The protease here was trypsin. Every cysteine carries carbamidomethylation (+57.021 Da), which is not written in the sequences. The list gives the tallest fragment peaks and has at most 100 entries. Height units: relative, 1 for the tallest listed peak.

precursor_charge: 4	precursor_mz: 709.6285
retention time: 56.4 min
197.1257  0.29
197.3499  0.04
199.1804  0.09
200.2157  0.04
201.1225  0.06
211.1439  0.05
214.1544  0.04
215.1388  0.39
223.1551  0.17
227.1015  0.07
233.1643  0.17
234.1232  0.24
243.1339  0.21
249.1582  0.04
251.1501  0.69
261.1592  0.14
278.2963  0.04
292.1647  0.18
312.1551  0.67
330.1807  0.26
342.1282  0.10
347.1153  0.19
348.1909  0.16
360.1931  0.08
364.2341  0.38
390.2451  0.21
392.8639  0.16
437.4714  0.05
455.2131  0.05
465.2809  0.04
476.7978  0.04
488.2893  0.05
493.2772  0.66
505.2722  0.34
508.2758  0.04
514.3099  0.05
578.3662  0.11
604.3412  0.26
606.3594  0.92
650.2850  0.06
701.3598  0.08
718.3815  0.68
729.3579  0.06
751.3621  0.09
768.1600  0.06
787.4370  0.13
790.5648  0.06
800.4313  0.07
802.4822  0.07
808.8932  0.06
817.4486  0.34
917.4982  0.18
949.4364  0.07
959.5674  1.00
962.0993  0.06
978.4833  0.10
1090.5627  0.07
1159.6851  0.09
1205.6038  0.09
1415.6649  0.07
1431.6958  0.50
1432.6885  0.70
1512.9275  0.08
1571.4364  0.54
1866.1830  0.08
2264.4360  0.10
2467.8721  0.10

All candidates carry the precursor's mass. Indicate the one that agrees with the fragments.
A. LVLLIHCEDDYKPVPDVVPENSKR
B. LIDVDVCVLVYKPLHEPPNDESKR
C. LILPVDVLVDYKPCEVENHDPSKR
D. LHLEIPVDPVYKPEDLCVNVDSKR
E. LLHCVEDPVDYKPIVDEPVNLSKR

D, that is, LHLEIPVDPVYKPEDLCVNVDSKR. Matched b and y ions: 1 for A, 1 for B, 1 for C, 14 for D and 2 for E.

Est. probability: 0.90
Peak identities: {"int(IP)": 211.1439, "int(LE-CO)": 215.1388, "a2": 223.1551, "int(PE)": 227.1015, "int(LE)": 243.1339, "b2": 251.1501, "int(YK)": 292.1647, "int(PVD)": 312.1551, "int(PED)": 342.1282, "int(PVY)": 360.1931, "b3": 364.2341, "y3": 390.2451, "int(PEDL)": 455.2131, "a4": 465.2809, "int(PVYK)": 488.2893, "b4": 493.2772, "y4": 505.2722, "int(PVDPV)": 508.2758, "a5": 578.3662, "y5": 604.3412, "b5": 606.3594, "y6-NH3": 701.3598, "y6": 718.3815, "y7-NH3": 800.4313, "b7": 802.4822, "y7": 817.4486, "b8": 917.4982, "y9": 1090.5627, "y10": 1205.6038, "y12": 1431.6958, "y12 iso1": 1432.6885}